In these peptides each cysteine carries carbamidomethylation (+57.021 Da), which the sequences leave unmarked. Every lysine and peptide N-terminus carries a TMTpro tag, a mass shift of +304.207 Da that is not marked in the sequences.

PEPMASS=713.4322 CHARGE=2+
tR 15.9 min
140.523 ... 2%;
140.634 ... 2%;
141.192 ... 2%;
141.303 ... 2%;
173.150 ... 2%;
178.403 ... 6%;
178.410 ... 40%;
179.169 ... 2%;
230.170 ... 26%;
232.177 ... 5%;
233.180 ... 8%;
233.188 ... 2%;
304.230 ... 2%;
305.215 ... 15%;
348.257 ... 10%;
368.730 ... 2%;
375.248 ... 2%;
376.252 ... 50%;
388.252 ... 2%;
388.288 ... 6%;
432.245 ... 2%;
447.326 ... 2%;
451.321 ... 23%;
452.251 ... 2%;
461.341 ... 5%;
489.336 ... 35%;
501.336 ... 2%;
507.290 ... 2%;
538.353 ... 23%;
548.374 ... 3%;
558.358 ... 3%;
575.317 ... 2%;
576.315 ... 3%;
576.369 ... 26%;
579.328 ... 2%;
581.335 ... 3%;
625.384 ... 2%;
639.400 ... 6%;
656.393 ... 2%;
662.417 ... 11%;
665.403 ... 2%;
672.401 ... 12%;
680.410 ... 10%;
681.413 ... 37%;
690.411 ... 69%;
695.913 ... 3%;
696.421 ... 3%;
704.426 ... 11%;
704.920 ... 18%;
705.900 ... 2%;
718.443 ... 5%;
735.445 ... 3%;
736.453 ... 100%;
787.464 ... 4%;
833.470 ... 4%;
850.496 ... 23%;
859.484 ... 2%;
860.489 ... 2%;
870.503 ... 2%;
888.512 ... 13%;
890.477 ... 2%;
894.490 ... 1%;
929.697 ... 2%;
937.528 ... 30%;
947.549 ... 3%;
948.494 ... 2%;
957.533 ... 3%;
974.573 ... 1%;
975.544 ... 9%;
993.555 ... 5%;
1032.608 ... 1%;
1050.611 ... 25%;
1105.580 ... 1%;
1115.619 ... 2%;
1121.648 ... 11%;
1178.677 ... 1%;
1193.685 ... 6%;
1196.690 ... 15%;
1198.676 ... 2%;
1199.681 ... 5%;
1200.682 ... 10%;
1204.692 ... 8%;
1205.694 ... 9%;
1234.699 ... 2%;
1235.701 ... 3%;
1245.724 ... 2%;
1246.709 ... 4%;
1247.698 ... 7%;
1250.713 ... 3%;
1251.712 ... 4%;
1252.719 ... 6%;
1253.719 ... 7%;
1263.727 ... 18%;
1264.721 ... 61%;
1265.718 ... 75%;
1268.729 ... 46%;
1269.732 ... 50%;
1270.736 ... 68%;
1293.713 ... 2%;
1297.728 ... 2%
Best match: ALSNPTSK
Confidence: 99%
Modified residues: only the fixed ones
Formula: C50[13C]14H110N12[15N]4O19
Mass error: +1.0 ppm
Intensity explained: 46%
Cleavages seen: 7 of 7
Observed mass: 1424.850 Da
Peptide ends: one end was not made by the enzyme
Fragment ions:
305.22: intact tag
348.26: a1+
368.73: y4++
376.25: b1+
451.32: y1+
461.34: a2+
489.34: b2+
538.35: y2+
548.37: a3+
558.36: b3-H2O+
576.37: b3+
639.40: y3+
662.42: a4+
672.40: b4-H2O+
690.41: b4+
704.43: precursor-H2O++
704.92: precursor-NH3++
718.44: y4-H2O+
736.45: y4+
787.46: b5+
833.47: y5-NH3+
850.50: y5+
870.50: b6-H2O+
888.51: b6+
937.53: y6+
947.55: a7+
957.53: b7-H2O+
975.54: b7+
1032.61: y7-H2O+
1050.61: y7+

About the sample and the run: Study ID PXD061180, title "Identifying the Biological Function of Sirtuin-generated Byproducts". Sample from Homo sapiens. The proteins underwent trypsin digestion. Setup: Orbitrap Fusion Lumos, HCD.